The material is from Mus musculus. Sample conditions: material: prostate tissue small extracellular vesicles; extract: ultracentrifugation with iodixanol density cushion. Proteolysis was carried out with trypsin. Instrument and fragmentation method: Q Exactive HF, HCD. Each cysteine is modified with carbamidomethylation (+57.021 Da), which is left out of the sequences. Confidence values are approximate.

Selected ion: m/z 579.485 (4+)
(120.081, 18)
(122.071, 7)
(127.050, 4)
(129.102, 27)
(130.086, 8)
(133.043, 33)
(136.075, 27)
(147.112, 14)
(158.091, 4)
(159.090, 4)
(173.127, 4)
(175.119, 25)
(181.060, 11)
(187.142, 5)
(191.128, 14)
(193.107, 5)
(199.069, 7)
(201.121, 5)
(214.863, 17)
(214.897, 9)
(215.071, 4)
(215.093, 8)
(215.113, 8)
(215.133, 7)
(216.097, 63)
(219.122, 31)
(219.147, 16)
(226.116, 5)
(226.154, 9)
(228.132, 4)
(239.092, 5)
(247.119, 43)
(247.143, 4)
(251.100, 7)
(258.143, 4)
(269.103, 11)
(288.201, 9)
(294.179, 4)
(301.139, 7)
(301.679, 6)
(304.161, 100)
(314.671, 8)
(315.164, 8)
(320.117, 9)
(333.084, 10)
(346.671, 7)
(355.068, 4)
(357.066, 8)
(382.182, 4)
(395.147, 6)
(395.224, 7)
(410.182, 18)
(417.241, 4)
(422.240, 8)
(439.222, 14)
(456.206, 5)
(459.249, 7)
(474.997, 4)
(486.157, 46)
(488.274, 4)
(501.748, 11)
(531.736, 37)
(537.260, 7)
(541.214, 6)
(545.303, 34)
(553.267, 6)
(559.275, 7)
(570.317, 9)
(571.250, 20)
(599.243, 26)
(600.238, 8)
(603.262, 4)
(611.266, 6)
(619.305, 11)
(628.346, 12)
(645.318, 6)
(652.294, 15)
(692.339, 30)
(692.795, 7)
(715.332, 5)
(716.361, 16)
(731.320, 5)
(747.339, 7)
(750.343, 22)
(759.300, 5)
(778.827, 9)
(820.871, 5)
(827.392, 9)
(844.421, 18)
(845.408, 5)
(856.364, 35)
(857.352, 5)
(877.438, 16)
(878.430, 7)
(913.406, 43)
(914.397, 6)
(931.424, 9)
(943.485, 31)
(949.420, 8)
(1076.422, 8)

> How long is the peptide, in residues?
Number of residues: 19.

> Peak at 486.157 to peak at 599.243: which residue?
The step is 113.086; leucine or isoleucine (L/I) has residue mass 113.084 and matches it.

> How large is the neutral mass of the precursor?
2313.911 Da, which is the difference m/z − 1.00728 multiplied by 4.

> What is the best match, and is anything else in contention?
HMCGLCGDYNDDPKN(deam)DFQK
Assignment confidence: high, 98%

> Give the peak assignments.
imm(F) at 120.081 | y1-H2O at 129.102 | y1-NH3 at 130.086 | imm(C(cam)) at 133.043 | imm(Y) at 136.075 | y1 at 147.112 | b3^2+ at 215.071 | b2-H2O at 251.100 | y2-NH3 at 258.143 | b2 at 269.103 | y6-NH3^2+ at 382.182 | y3 at 422.240 | y7^2+ at 439.222 | b4 at 486.157 | y4 at 537.260 | a5 at 571.250 | b5 at 599.243 | y10^2+ at 611.266 | y5 at 652.294 | y11^2+ at 692.795 | y13^2+ at 778.827 | y7 at 877.438

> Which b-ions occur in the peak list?
b2, b3, b4 and b5.